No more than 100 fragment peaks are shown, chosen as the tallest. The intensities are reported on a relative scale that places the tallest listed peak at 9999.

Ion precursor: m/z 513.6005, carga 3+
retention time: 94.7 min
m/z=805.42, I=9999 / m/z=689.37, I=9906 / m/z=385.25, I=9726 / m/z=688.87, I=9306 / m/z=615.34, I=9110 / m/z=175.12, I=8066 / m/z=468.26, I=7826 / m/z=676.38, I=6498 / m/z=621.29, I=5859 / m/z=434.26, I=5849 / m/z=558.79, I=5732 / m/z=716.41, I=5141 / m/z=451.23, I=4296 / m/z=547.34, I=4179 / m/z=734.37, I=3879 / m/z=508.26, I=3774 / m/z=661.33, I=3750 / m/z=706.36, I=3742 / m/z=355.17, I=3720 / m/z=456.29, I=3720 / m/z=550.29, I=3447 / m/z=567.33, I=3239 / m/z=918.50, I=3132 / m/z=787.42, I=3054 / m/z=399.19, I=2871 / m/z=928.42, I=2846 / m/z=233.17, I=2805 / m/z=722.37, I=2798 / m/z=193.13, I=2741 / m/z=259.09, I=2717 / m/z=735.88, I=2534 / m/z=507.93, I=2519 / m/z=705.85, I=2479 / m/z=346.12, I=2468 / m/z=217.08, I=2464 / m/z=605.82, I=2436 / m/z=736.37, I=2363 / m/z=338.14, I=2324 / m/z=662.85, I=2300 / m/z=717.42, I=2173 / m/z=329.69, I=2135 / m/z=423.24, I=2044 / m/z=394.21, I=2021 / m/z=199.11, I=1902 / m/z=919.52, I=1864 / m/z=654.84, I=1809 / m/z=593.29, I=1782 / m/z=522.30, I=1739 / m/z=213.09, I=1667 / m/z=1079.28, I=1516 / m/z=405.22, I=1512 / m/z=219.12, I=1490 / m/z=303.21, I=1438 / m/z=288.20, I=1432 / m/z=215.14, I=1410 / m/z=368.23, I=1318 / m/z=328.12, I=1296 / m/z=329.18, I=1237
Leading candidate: KSEEFIEELMKR
Chance of being right: 0.99
Chemical formula: C67H111N17O22S
Monoisotopic mass: 1537.7810 Da
Share of listed intensity explained: 36%
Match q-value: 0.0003
Protein match: Succinate dehydrogenase flavoprotein subunit (frdA, O66855)
Taxon: Aquifex aeolicus
Observed mass: 1537.780 Da
Order not fixed by the main ion series: S2-F5
Fragment annotation: 805.42 y6, 175.12 y1, 676.38 y5, 621.29 b5, 434.26 y3, 547.34 y4, 734.37 b6, 508.26 parent-NH3^3 M+1, 706.36 y11^2 M+1, 918.50 y7, 787.42 y6-H2O, 507.93 parent-NH3^3, 705.85 y11^2, 346.12 int(SEE), 329.69 y5-H2O^2, 394.21 y6-H2O^2, 199.11 b2-NH3, 593.29 a5, 303.21 y2

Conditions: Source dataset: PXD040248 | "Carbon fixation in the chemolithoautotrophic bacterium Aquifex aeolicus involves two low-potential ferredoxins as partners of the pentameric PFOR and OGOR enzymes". Organism of origin: Aquifex aeolicus. Sample details: strain: VF5; material: cells; medium: SME mineral medium with H2/CO2 and thiosulfate; time: late exponential phase; extract: soluble fraction. Proteins were subjected to digestion with trypsin. Acquisition: HCD on Q Exactive.